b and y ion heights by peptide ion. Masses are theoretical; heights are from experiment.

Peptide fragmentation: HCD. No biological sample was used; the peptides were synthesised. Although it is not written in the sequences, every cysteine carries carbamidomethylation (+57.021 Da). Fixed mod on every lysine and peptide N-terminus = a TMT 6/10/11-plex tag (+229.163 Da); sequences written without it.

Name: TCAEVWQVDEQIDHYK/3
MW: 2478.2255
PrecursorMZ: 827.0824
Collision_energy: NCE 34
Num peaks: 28
331.218 6 b1
338.703 31 y3++
376.276 43 y1
396.216 14 y4++
452.758 9 y5++
491.249 6 b2
516.787 6 y6++
539.339 57 y2
562.286 9 b3
581.309 17 y7++
638.822 9 y8++
676.398 46 y3
688.356 6 y9++
691.328 46 b4
752.386 3 y10++
790.397 100 b5
791.425 69 y4
845.425 9 y11++
904.509 20 y5
970.954 3 b14++
976.476 29 b6
1032.568 6 y6
1104.535 20 b7
1203.603 6 b8
1276.637 11 y8
1318.630 6 b9
1375.706 3 y9
1447.672 3 b10

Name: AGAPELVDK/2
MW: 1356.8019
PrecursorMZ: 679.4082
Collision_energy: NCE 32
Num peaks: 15
301.207 27 b1
358.229 29 b2
376.276 100 y1
429.266 86 b3
465.279 4 y6++
491.303 25 y2
590.371 15 y3
655.361 27 b5
703.455 19 y4
768.445 21 b6
832.498 6 y5
867.514 18 b7
929.551 81 y6
982.541 59 b8
1057.609 25 y8

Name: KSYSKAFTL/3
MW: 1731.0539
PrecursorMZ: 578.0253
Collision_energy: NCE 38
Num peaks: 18
132.102 36 y1
233.150 82 y2
294.218 100 b1++
337.734 77 b2++
404.760 14 y5++
419.265 77 b3++
462.781 36 b4++
587.428 41 b1
641.410 45 b5++
676.929 77 b6++
750.463 50 b7++
800.987 14 b8++
808.513 36 y5
837.523 9 b3
895.545 55 y6
924.555 14 b4
1058.608 14 y7
1145.640 50 y8

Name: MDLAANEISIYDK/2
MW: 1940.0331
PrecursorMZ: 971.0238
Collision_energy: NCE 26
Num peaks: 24
361.211 17 b1
376.276 100 y1
476.238 62 b2
491.303 16 y2
589.322 27 b3
654.366 33 y3
660.359 35 b4
731.396 26 b5
767.450 11 y4
845.439 14 b6
854.482 35 y5
967.566 21 y6
974.481 30 b7
1087.566 31 b8
1096.609 11 y7
1174.598 12 b9
1210.652 20 y8
1281.689 25 y9
1287.682 11 b10
1352.726 22 y10
1450.745 10 b11
1465.810 29 y11
1565.772 46 b12
1580.837 11 y12

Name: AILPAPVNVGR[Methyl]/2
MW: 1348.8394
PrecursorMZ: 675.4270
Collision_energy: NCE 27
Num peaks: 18
189.135 12 y1
301.207 35 b1
328.198 2 y6++
345.224 1 y3
412.243 2 y8++
414.291 56 b2
459.267 2 y4
527.375 100 b3
655.389 11 y6
695.465 20 b5
726.426 2 y7
823.478 80 y8
891.586 3 b7
936.562 21 y9
1005.629 3 b8
1049.647 11 y10
1104.698 2 b9
1161.719 4 b10

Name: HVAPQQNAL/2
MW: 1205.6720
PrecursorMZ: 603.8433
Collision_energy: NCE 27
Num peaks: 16
203.139 3 y2
317.182 5 y3
367.229 4 b1
381.727 5 b5++
445.241 5 y4
445.756 25 b6++
466.298 14 b2
502.777 73 b7++
537.335 69 b3
538.296 100 b8++
634.387 2 b4
670.352 18 y6
741.389 4 y7
762.446 14 b5
890.505 9 b6
1004.547 1 b7

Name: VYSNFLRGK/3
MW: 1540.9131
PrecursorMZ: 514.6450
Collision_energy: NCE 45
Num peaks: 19
295.203 3 y3++
329.239 83 b1
351.745 5 y4++
376.276 27 y1
425.279 4 y5++
433.297 100 y2
482.301 3 y6++
492.302 58 b2
525.817 4 y7++
579.334 52 b3
589.398 3 y3
607.348 13 y8++
693.377 96 b4
840.445 18 b5
849.551 2 y5
953.529 6 b6
963.594 2 y6
1050.626 4 y7
1213.689 13 y8

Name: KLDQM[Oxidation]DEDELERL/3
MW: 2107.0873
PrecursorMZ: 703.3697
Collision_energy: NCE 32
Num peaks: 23
132.102 1 y1
288.203 9 y2
294.218 6 b1++
350.760 6 b2++
408.273 100 b3++
417.246 4 y3
472.302 11 b4++
530.330 8 y4
545.820 3 b5++
587.428 2 b1
603.334 10 b6++
659.372 22 y5
667.855 4 b7++
700.512 1 b2
725.368 13 b8++
774.399 5 y6
789.890 9 b9++
815.539 3 b3
846.432 2 b10++
903.442 9 y7
910.953 2 b11++
1018.469 4 y8
1293.563 3 y10

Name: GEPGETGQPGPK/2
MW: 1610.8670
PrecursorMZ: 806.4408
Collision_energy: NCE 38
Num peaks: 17
287.192 9 b1
376.276 6 y1
416.234 55 b2
473.328 27 y2
513.287 3 b3
530.350 10 y3
598.827 7 y10++
627.403 100 y4
699.351 13 b5
800.399 6 b6
812.483 8 y6
857.420 6 b7
913.530 9 y7
985.479 33 b8
1099.594 3 y9
1139.553 5 b10
1196.647 18 y10

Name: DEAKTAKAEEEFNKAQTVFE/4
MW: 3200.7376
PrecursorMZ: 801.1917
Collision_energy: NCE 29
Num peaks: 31
148.060 25 y1
295.129 100 y2
345.197 14 b1
394.197 4 y3
451.771 6 b4++
474.240 6 b2
477.964 5 b7+++
495.245 4 y4
501.643 4 b8+++
502.295 3 b5++
537.813 4 b6++
544.657 28 b9+++
587.671 21 b10+++
623.304 2 y5
630.686 31 b11+++
679.708 18 b12+++
717.723 10 b13+++
751.961 3 b8++
816.482 6 b9++
836.809 22 b14+++
860.488 20 b15+++
881.003 4 b10++
903.174 39 b16+++
910.176 2 y18+++
936.857 36 b17+++
945.525 6 b11++
969.879 27 b18+++
1018.902 4 b19+++
1051.599 3 y7
1076.080 2 b13++
1165.641 2 y8

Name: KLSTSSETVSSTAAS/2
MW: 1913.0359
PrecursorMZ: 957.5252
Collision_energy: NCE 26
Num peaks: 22
177.087 2 y2
349.172 2 y4
436.204 2 y5
523.236 4 y6
587.428 3 b1
596.353 5 b7++
646.877 21 b8++
696.411 45 b9++
700.512 2 b2
739.927 42 b10++
783.443 25 b11++
787.544 2 b3
833.967 40 b12++
869.485 83 b13++
905.004 100 b14++
975.624 2 b5
1062.656 2 b6
1191.698 5 b7
1292.746 6 b8
1391.815 10 b9
1478.847 5 b10
1565.879 2 b11

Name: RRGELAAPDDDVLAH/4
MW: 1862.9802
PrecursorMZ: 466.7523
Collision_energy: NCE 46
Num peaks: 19
156.077 100 y1
227.114 37 y2
243.484 9 b4+++
271.690 4 b2++
281.178 2 b5+++
300.201 5 b3++
304.857 3 b6+++
328.536 2 b7+++
340.198 14 y3
364.722 44 b4++
421.264 26 b5++
439.266 5 y4
456.782 45 b6++
492.301 16 b7++
540.827 2 b8++
598.341 8 b9++
655.854 4 b10++
841.521 2 b5
912.558 2 b6

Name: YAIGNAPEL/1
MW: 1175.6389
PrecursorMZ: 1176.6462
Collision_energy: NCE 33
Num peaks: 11
358.197 21 y3
393.234 37 b1
429.234 3 y4
464.271 80 b2
577.355 56 b3
634.376 30 b4
713.383 2 y7
748.419 100 b5
819.456 76 b6
916.509 1 b7
1045.552 9 b8

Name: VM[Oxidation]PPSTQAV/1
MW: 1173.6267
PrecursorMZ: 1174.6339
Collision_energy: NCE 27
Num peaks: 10
329.239 9 b1
476.274 47 b2
573.327 5 b3
602.314 4 y6
699.367 100 y7
757.412 7 b5
846.403 19 y8
858.459 11 b6
986.518 15 b7
1057.555 15 b8